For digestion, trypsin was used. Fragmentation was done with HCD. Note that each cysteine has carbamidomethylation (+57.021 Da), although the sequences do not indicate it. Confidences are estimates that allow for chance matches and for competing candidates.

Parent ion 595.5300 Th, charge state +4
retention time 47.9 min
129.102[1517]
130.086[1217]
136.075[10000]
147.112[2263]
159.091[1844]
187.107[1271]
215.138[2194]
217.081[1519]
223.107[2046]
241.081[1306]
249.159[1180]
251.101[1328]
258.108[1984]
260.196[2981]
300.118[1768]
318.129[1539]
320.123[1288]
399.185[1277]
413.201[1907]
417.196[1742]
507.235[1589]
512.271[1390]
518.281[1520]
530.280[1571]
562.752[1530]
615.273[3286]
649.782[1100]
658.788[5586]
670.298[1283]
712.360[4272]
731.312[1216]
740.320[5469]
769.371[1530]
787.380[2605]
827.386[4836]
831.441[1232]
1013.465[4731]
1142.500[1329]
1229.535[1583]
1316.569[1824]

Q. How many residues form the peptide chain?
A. The peptide has 20 residues.

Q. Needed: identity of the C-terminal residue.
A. Lysine, i.e. K.

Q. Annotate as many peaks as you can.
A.
mz,ion
136.075,Imm-Y
658.788,y11 2+
740.320,y12 2+
827.386,y7
1013.465,y8
712.360,y6
615.273,y10 2+
260.196,y2
787.380,b7
147.112,y1
215.138,internal TL
223.107,internal YS-CO
258.108,internal QE
159.091,Imm-W
1316.569,y11
300.118,internal SET-H2O
417.196,b4
507.235,y8 2+
1229.535,y10
530.280,b5
318.129,internal SET
562.752,y9-H2O 2+
769.371,b7-H2O
518.281,y4
217.081,internal SE
129.102,y1-H2O
512.271,b5-H2O
1142.500,y9
251.101,internal YS
399.185,b4-H2O
187.107,b2
130.086,y1-NH3
731.312,y12-H2O 2+
649.782,y11-H2O 2+

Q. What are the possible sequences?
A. VSETLQEIYSSEWDGHEELK [0.99]

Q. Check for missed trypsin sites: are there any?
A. None present.

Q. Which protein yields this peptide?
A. Bridging integrator 2 (BIN2, Q9UBW5), residues 81 to 100.